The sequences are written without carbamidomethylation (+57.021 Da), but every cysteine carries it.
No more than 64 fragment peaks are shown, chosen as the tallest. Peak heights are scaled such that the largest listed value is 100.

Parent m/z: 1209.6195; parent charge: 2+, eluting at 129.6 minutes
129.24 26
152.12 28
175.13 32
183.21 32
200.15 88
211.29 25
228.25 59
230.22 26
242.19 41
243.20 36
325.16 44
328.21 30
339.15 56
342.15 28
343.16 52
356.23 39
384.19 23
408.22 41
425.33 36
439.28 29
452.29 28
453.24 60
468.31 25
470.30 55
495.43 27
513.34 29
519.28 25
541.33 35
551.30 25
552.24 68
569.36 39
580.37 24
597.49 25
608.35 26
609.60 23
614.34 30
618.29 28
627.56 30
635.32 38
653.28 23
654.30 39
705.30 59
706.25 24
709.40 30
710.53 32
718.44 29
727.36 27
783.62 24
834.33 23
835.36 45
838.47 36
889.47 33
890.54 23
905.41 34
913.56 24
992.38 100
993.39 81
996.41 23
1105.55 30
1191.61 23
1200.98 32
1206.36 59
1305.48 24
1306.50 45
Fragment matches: 519.28 y4; 705.30 y6; 834.33 y7; 905.41 y8; 992.38 y9; 1105.55 y10; 1206.36 y11; 1305.48 y12; 653.28 y12 2+; 242.19 b2; 343.16 b3; 513.34 b5; 727.36 b7; 325.16 b3-H2O; 439.28 b4-NH3; 608.35 b6-H2O; 709.40 b7-H2O; 838.47 b8-NH3; 996.41 b10-NH3; 706.25 y6 iso1
Best hit: LQTLGLTQGTVVTISAEGEDEQK at M+1
ID confidence: 55%
Other candidates: LQTLGLTQ(+0.98)GTVVTISAEGEDEQK 15%; LQTLGLTQ(+0.98)GTVVTLSAEGEDEQK 15%
Observed mass: 2417.224 Da (M+1 peak)

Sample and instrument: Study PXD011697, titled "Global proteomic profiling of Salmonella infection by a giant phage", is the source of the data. Digestion protease: trypsin. Data were collected on Orbitrap Fusion Lumos. Fragment m/z values are accurate only to about 0.5.